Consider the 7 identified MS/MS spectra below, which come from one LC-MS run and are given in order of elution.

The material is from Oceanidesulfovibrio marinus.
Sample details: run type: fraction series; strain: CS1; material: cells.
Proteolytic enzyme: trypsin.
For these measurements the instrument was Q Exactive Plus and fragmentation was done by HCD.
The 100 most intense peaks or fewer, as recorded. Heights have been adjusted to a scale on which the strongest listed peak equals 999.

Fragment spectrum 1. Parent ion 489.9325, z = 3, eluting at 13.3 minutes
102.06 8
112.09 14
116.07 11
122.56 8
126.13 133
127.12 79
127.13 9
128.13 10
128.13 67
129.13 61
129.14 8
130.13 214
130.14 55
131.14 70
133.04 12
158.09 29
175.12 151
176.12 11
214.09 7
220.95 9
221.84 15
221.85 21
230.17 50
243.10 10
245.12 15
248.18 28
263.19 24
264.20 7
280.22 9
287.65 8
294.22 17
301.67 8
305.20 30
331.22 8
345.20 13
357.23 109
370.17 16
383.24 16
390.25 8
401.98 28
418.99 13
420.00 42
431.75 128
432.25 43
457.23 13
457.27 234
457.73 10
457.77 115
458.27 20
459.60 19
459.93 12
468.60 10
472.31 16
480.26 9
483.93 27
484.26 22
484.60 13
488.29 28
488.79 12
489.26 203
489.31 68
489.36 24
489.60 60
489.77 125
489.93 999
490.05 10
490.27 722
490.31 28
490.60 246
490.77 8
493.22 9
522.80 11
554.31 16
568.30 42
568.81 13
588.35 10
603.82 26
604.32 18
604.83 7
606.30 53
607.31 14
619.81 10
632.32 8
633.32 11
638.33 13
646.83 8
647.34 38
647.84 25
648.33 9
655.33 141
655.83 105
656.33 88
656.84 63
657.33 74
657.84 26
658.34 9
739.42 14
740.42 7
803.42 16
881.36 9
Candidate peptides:
#1 [+229.1629]-K[+229.1629]C[+57.0215]DLC[+57.0215]ASR (99%)
Modified residues: a TMT 6/10/11-plex tag on the N-terminus, a TMT 6/10/11-plex tag on K1, carbamidomethylation on C2 and carbamidomethylation on C5
Precursor error: +1.2 ppm
Observed mass: 1466.776 Da
Peak annotations: [(112.09, "imm R-NH3"), (126.13, "tag reporter"), (127.12, "tag reporter"), (127.13, "tag reporter"), (128.13, "tag reporter"), (128.13, "tag reporter"), (129.13, "tag reporter"), (129.14, "tag reporter"), (130.13, "tag reporter"), (130.14, "tag reporter"), (131.14, "tag reporter"), (133.04, "imm C(cam)"), (158.09, "y1-NH3"), (175.12, "y1"), (176.12, "y1 M+1"), (230.17, "tag ion"), (245.12, "y2-NH3"), (294.22, "b1(2+)"), (431.75, "b3(2+)"), (432.25, "b3(2+) M+1"), (483.93, "parent-H2O(3+)"), (484.26, "parent-H2O(3+) M+1"), (484.60, "parent-H2O(3+) M+2"), (488.29, "b4(2+)"), (488.79, "b4(2+) M+1"), (489.93, "parent(3+)"), (490.27, "parent(3+) M+1"), (490.60, "parent(3+) M+2"), (493.22, "y4"), (568.30, "b5(2+)"), (568.81, "b5(2+) M+1"), (603.82, "b6(2+)"), (604.32, "b6(2+) M+1"), (604.83, "b6(2+) M+2"), (606.30, "y5"), (607.31, "y5 M+1"), (638.33, "b7-H2O(2+)"), (647.34, "b7(2+)"), (647.84, "b7(2+) M+1"), (648.33, "b7(2+) M+2"), (881.36, "y7")]

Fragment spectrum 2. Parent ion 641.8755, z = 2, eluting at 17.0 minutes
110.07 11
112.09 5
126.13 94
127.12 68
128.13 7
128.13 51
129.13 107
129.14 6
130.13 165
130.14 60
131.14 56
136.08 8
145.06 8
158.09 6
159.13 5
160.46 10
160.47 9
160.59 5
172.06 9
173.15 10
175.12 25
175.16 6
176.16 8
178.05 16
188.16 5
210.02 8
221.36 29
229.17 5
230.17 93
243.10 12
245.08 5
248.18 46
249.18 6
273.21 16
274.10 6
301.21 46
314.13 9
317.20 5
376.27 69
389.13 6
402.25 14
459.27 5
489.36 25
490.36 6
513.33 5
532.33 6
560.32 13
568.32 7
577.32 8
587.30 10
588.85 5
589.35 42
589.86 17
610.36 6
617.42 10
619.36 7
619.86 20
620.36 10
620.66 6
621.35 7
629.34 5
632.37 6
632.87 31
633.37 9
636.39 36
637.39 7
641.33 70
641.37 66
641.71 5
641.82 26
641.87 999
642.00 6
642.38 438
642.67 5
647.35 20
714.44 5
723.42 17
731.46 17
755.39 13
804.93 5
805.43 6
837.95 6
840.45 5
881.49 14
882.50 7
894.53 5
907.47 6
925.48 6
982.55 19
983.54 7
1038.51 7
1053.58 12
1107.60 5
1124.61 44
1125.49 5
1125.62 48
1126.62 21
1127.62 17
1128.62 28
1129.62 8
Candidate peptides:
#1 [+229.1629]-ATGTSPYK[+229.1629] (99%)
Modified residues: a TMT 6/10/11-plex tag on the N-terminus and a TMT 6/10/11-plex tag on K8
Precursor error: +2.3 ppm
Observed mass: 1281.736 Da
Peak annotations: [(126.13, "tag reporter"), (127.12, "tag reporter"), (128.13, "tag reporter"), (128.13, "tag reporter"), (129.13, "tag reporter"), (129.14, "tag reporter"), (130.13, "tag reporter"), (130.14, "tag reporter"), (131.14, "tag reporter"), (136.08, "imm Y"), (230.17, "tag ion"), (273.21, "a1"), (301.21, "b1"), (376.27, "y1"), (402.25, "b2"), (459.27, "b3"), (532.33, "a4"), (560.32, "b4"), (619.36, "y3-NH3"), (629.34, "b5-H2O"), (632.87, "parent-H2O(2+)"), (633.37, "parent-H2O(2+) M+1"), (636.39, "y3"), (637.39, "y3 M+1"), (641.87, "parent(2+)"), (642.38, "parent(2+) M+1"), (647.35, "b5"), (723.42, "y4"), (881.49, "y6"), (882.50, "y6 M+1"), (907.47, "b7"), (982.55, "y7"), (983.54, "y7 M+1")]

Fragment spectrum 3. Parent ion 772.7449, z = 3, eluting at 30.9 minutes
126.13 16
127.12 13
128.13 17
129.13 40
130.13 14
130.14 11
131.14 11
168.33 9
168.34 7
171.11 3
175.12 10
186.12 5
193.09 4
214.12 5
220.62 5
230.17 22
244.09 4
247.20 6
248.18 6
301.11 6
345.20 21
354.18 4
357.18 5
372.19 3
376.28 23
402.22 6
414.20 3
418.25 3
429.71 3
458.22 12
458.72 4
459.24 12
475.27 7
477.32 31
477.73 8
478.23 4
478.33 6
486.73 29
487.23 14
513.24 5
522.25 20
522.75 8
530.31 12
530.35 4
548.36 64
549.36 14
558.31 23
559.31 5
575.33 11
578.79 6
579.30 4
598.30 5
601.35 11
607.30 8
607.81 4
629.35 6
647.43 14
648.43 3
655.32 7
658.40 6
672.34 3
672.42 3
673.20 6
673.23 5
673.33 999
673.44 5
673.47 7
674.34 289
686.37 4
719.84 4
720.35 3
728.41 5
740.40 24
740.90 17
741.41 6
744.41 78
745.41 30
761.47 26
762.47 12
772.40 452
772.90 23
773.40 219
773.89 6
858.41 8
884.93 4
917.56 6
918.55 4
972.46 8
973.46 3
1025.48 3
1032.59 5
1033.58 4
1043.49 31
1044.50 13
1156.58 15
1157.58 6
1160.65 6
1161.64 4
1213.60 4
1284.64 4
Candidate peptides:
#1 [+229.1629]-STGPGGGDGGALGADGVNVATK[+229.1629] (90%)
Modified residues: a TMT 6/10/11-plex tag on the N-terminus and a TMT 6/10/11-plex tag on K22
Precursor error: +0.2 ppm
Observed mass: 2315.213 Da
Peak annotations: [(126.13, "tag reporter"), (127.12, "tag reporter"), (128.13, "tag reporter"), (129.13, "tag reporter"), (130.13, "tag reporter"), (130.14, "tag reporter"), (131.14, "tag reporter"), (230.17, "tag ion"), (376.28, "y1"), (418.25, "b2"), (475.27, "b3"), (477.32, "y2"), (478.33, "y2 M+1"), (530.35, "y3-H2O"), (548.36, "y3"), (549.36, "y3 M+1"), (601.35, "a5"), (629.35, "b5"), (647.43, "y4"), (648.43, "y4 M+1"), (686.37, "b6"), (761.47, "y5"), (858.41, "b8"), (917.56, "y7"), (972.46, "b10"), (973.46, "b10 M+1"), (1025.48, "b11-H2O"), (1032.59, "y8"), (1043.49, "b11"), (1044.50, "b11 M+1"), (1156.58, "b12"), (1157.58, "b12 M+1"), (1160.65, "y10"), (1161.64, "y10 M+1"), (1213.60, "b13"), (1284.64, "b14")]

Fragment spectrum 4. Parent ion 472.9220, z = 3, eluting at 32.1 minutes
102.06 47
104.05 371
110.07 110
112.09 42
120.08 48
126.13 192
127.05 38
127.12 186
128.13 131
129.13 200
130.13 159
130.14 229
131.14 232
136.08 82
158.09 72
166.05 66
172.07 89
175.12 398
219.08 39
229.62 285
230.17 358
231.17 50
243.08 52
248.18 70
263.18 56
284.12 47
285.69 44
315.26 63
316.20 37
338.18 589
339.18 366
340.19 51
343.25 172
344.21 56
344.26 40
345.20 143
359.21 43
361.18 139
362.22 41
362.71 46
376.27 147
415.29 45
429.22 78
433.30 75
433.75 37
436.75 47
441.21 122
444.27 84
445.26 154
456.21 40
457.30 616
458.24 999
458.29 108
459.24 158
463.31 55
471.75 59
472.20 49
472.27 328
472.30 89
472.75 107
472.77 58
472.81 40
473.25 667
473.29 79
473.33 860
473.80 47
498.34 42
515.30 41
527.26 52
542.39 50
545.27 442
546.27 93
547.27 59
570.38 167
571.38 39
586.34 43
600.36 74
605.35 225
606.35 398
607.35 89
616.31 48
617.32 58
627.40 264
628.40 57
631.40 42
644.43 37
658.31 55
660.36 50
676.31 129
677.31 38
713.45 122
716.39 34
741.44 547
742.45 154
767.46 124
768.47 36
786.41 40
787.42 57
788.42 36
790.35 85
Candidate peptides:
#1 [+229.1629]-LNLGNMSPGER (99%)
Modified residues: a TMT 6/10/11-plex tag on the N-terminus
Precursor error: +3.4 ppm
Observed mass: 1415.744 Da
Peak annotations: [(102.06, "imm E"), (104.05, "imm M"), (112.09, "imm R-NH3"), (126.13, "tag reporter"), (127.12, "tag reporter"), (128.13, "tag reporter"), (129.13, "tag reporter"), (130.13, "tag reporter"), (130.14, "tag reporter"), (131.14, "tag reporter"), (158.09, "y1-NH3"), (172.07, "internal GN"), (175.12, "y1"), (219.08, "internal MS"), (229.62, "y4(2+)"), (230.17, "tag ion"), (231.17, "tag ion M+1"), (284.12, "internal PGE"), (315.26, "a1"), (343.25, "b1"), (344.26, "b1 M+1"), (361.18, "y3"), (441.21, "y4-NH3"), (457.30, "b2"), (458.24, "y4"), (459.24, "y4 M+1"), (542.39, "a3"), (545.27, "y5"), (546.27, "y5 M+1"), (547.27, "y5 M+2"), (570.38, "b3"), (571.38, "b3 M+1"), (627.40, "b4"), (628.40, "b4 M+1"), (676.31, "y6"), (677.31, "y6 M+1"), (713.45, "a5"), (741.44, "b5"), (742.45, "b5 M+1"), (790.35, "y7")]

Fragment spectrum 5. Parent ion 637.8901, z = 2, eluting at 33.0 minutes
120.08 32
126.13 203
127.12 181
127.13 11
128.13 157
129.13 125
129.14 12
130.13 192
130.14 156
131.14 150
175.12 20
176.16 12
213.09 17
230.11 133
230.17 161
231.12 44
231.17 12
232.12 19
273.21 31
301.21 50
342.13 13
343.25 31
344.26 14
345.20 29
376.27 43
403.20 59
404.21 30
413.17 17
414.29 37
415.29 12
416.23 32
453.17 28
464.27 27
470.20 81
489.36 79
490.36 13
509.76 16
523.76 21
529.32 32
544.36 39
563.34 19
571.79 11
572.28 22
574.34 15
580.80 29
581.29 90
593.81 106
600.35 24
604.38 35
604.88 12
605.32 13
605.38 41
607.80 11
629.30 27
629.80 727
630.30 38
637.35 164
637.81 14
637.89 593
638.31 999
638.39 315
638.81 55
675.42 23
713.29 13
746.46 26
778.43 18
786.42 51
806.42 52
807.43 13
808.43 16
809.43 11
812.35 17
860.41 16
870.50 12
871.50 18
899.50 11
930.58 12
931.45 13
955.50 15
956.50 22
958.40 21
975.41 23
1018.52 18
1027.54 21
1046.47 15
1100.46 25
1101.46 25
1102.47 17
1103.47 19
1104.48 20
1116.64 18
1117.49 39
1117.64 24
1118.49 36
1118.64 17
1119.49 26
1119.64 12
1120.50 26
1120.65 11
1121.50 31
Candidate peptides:
#1 [+229.1629]-DALAADLK[+229.1629] (90%)
Modified residues: a TMT 6/10/11-plex tag on the N-terminus and a TMT 6/10/11-plex tag on K8
Precursor error: +0.7 ppm
Observed mass: 1273.766 Da
Peak annotations: [(126.13, "tag reporter"), (127.12, "tag reporter"), (127.13, "tag reporter"), (128.13, "tag reporter"), (129.13, "tag reporter"), (129.14, "tag reporter"), (130.13, "tag reporter"), (130.14, "tag reporter"), (131.14, "tag reporter"), (230.17, "tag ion"), (231.17, "tag ion M+1"), (345.20, "b1"), (376.27, "y1"), (416.23, "b2"), (489.36, "y2"), (490.36, "y2 M+1"), (529.32, "b3"), (600.35, "b4"), (604.38, "y3"), (637.89, "parent(2+)"), (638.39, "parent(2+) M+1"), (675.42, "y4"), (746.46, "y5"), (786.42, "b6"), (899.50, "b7"), (930.58, "y7")]

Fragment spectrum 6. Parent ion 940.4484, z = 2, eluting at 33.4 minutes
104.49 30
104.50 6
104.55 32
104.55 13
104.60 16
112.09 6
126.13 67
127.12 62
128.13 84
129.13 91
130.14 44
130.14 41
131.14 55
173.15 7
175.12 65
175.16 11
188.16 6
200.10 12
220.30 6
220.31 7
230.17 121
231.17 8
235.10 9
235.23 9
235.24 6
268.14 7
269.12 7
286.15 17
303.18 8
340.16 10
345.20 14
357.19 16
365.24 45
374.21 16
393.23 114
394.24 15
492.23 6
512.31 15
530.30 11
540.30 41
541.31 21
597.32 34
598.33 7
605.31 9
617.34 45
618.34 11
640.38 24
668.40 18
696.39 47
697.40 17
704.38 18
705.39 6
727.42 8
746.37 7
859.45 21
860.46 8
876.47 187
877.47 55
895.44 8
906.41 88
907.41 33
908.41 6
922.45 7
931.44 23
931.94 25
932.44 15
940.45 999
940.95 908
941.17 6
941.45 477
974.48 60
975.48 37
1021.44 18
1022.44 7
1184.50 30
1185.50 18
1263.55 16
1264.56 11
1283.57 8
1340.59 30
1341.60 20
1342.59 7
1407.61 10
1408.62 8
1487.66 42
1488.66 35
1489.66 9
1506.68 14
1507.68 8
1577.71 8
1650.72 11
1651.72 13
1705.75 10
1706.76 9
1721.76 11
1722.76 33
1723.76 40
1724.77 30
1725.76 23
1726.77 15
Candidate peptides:
#1 [+229.1629]-YFGVYDC[+57.0215]ESGVAQR (99%)
Modified residues: a TMT 6/10/11-plex tag on the N-terminus and carbamidomethylation on C7
Precursor error: +2.6 ppm
Observed mass: 1878.882 Da
Peak annotations: [(112.09, "imm R-NH3"), (126.13, "tag reporter"), (127.12, "tag reporter"), (128.13, "tag reporter"), (129.13, "tag reporter"), (130.14, "tag reporter"), (130.14, "tag reporter"), (131.14, "tag reporter"), (175.12, "y1"), (200.10, "internal AQ"), (230.17, "tag ion"), (231.17, "tag ion M+1"), (286.15, "y2-NH3"), (303.18, "y2"), (357.19, "y3-NH3"), (365.24, "a1"), (374.21, "y3"), (393.23, "b1"), (394.24, "b1 M+1"), (512.31, "a2"), (530.30, "y5"), (540.30, "b2"), (597.32, "b3"), (598.33, "b3 M+1"), (617.34, "y6"), (618.34, "y6 M+1"), (668.40, "a4"), (696.39, "b4"), (697.40, "b4 M+1"), (746.37, "y7"), (859.45, "b5"), (860.46, "b5 M+1"), (906.41, "y8"), (907.41, "y8 M+1"), (908.41, "y8 M+2"), (931.44, "parent-H2O(2+)"), (931.94, "parent-H2O(2+) M+1"), (932.44, "parent-H2O(2+) M+2"), (940.45, "parent(2+)"), (940.95, "parent(2+) M+1"), (941.45, "parent(2+) M+2"), (974.48, "b6"), (975.48, "b6 M+1"), (1021.44, "y9"), (1022.44, "y9 M+1"), (1184.50, "y10"), (1185.50, "y10 M+1"), (1263.55, "b8"), (1264.56, "b8 M+1"), (1283.57, "y11"), (1340.59, "y12"), (1341.60, "y12 M+1"), (1407.61, "b10"), (1408.62, "b10 M+1"), (1487.66, "y13"), (1488.66, "y13 M+1"), (1489.66, "y13 M+2"), (1506.68, "b11"), (1507.68, "b11 M+1"), (1577.71, "b12")]

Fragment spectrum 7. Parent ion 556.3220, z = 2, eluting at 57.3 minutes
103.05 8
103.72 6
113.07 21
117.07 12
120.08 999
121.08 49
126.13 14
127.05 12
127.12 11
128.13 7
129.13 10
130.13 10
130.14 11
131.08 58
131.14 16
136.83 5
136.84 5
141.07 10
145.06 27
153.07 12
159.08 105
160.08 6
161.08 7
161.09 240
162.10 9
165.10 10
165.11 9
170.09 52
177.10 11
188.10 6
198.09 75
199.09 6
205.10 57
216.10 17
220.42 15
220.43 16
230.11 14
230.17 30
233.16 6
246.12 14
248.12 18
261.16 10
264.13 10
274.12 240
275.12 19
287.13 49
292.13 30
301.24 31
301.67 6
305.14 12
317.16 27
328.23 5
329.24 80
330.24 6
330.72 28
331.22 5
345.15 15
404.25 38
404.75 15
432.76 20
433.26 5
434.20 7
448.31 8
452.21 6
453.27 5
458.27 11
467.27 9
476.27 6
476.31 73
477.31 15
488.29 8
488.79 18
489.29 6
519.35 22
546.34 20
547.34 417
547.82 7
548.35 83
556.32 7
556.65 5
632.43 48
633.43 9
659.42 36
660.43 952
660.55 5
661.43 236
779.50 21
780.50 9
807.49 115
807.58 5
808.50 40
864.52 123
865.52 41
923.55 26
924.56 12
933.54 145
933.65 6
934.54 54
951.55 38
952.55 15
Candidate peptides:
#1 [+229.1629]-VFALFGSAA (99%)
Modified residues: a TMT 6/10/11-plex tag on the N-terminus
Precursor error: +1.6 ppm
Observed mass: 1110.629 Da
Peak annotations: [(117.07, "internal GS-CO"), (120.08, "imm F"), (121.08, "imm F M+1"), (126.13, "tag reporter"), (127.05, "internal GS-H2O"), (127.12, "tag reporter"), (128.13, "tag reporter"), (129.13, "tag reporter"), (130.13, "tag reporter"), (130.14, "tag reporter"), (131.08, "internal SA-CO"), (131.14, "tag reporter"), (141.07, "internal SA-H2O"), (145.06, "internal GS"), (159.08, "internal SA"), (160.08, "internal SA M+1"), (161.09, "y2"), (162.10, "y2 M+1"), (177.10, "internal FG-CO"), (198.09, "internal GSA-H2O"), (199.09, "internal GSA-H2O M+1"), (205.10, "internal FG"), (216.10, "internal GSA"), (230.11, "y3-H2O"), (230.17, "tag ion"), (233.16, "internal LF-CO"), (248.12, "y3"), (261.16, "internal LF"), (274.12, "internal FGS-H2O"), (275.12, "internal FGS-H2O M+1"), (287.13, "y4-H2O"), (292.13, "internal FGS"), (301.24, "a1"), (305.14, "y4"), (329.24, "b1"), (330.24, "b1 M+1"), (434.20, "y5-H2O"), (448.31, "a2"), (452.21, "y5"), (476.31, "b2"), (477.31, "b2 M+1"), (519.35, "a3"), (547.34, "b3"), (548.35, "b3 M+1"), (556.32, "parent(2+)"), (632.43, "a4"), (633.43, "a4 M+1"), (660.43, "b4"), (661.43, "b4 M+1"), (779.50, "a5"), (780.50, "a5 M+1"), (807.49, "b5"), (808.50, "b5 M+1"), (864.52, "b6"), (865.52, "b6 M+1"), (923.55, "a7"), (924.56, "a7 M+1"), (933.54, "b7-H2O"), (934.54, "b7-H2O M+1"), (951.55, "b7"), (952.55, "b7 M+1")]